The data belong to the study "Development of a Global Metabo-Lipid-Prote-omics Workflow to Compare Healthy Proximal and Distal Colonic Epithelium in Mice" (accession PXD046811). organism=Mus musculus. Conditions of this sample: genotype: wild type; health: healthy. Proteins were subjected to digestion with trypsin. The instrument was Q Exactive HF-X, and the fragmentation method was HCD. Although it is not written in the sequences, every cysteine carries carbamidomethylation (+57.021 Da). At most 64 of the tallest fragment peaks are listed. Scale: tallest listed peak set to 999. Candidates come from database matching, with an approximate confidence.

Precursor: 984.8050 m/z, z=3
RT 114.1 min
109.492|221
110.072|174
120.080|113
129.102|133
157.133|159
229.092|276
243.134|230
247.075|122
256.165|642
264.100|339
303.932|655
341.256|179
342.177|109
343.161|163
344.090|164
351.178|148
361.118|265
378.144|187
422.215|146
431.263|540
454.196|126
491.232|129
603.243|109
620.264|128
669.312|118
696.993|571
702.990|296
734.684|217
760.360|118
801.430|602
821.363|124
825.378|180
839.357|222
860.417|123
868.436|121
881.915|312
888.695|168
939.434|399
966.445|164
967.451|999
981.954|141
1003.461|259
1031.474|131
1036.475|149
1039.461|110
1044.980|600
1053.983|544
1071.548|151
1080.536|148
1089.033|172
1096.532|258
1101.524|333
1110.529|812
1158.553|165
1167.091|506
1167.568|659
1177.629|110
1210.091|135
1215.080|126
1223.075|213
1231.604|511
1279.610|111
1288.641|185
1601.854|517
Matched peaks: imm H 110.072, y2-NH3 247.075, y2 264.100, internal LNN 342.177, b3 351.178, y3-NH3 361.118, y3 378.144, b4 422.215, y4 491.232, y5-NH3 603.243, y5 620.264, b14++ 825.378, b15++ 881.915, b16++ 939.434, b17++ 1003.461, b18-H2O++ 1044.980, b18++ 1053.983, b19-H2O++ 1101.524, b19++ 1110.529, b20-NH3++ 1158.553, b20++ 1167.091, b21-NH3++ 1223.075, b21++ 1231.604, b22-NH3++ 1279.610
Leading candidate: (+43.01)-VAHAKEENLSMHQMLDQTLLELNNM
Match confidence: long shot, 35%
Alternative assignments: something else (likely, 65%)
Measured neutral mass: 2951.393 Da